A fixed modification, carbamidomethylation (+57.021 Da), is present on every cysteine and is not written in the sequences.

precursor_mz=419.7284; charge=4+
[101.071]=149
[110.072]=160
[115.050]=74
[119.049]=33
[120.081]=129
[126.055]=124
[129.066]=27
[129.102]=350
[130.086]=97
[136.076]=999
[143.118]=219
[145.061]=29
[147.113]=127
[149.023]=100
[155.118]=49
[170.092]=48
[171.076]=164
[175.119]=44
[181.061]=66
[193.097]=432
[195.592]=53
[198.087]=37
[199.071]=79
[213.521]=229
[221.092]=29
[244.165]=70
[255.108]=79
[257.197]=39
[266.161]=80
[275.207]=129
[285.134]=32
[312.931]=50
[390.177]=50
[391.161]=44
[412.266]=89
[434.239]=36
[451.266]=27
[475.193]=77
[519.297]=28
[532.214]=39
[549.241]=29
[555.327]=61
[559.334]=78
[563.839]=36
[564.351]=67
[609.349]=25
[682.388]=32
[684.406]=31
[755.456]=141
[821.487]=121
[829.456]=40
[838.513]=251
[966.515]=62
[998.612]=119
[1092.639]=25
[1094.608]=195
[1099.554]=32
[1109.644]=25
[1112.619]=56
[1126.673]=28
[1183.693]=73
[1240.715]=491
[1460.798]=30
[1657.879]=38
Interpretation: QSGYGGQTKPIFHKK
ID confidence: 0.99
Formula: C76H118N22O21; Calculated monoisotopic mass: 1674.8842 Da
Peaks accounted for:
m/z 136.076: Y immonium
m/z 1240.715: y11
m/z 193.097: internal GY-CO
m/z 129.102: y1-H2O
m/z 110.072: H immonium
m/z 101.071: a1
m/z 120.081: F immonium
m/z 275.207: y2
m/z 147.113: y1
m/z 998.612: y8
m/z 130.086: y1-NH3
m/z 412.266: y3
m/z 266.161: internal HK
m/z 199.071: b2-NH3
m/z 255.108: b3-H2O
m/z 559.334: y4
m/z 475.193: b5-H2O
m/z 115.050: internal GG
m/z 1183.693: y10
m/z 555.327: y9-NH3(2+)
m/z 532.214: b6-H2O
m/z 257.197: y2-H2O
m/z 198.087: b2-H2O
m/z 563.839: y9(2+)
m/z 285.134: internal FH
m/z 1099.554: b11-H2O
m/z 1460.798: y13
m/z 221.092: internal GY
m/z 145.061: internal SG
m/z 1126.673: y9
m/z 1109.644: y9-NH3

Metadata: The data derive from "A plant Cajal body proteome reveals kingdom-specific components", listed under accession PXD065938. Origin (species): Nicotiana benthamiana. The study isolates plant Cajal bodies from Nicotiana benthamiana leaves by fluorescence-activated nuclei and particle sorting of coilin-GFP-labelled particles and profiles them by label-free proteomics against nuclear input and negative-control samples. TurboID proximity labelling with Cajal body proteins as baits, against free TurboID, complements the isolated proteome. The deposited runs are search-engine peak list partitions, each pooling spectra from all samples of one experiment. Digestion: trypsin. Charge deconvolution was applied to those fragments whose charge was readable.